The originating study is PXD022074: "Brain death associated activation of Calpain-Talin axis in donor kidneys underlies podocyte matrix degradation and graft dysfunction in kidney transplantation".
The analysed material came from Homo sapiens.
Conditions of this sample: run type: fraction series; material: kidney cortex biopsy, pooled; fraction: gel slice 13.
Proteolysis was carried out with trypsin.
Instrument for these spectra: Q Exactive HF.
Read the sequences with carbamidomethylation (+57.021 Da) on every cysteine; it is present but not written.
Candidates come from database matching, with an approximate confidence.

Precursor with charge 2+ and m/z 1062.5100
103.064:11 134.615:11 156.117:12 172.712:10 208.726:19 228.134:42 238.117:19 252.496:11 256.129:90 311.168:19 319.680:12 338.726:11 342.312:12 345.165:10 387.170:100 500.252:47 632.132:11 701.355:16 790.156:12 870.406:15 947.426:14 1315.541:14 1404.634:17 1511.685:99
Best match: (ac)-NVMLLPVGSADDGAHSQNEK
Confidence in the match: possible, 40%
Observed mass: 2123.005 Da
Identified fragments: 387.170 is b3 | 256.129 is b2 | 500.252 is b4 | 228.134 is a2 | 238.117 is b2-H2O | 870.406 is y8 | 1315.541 is y13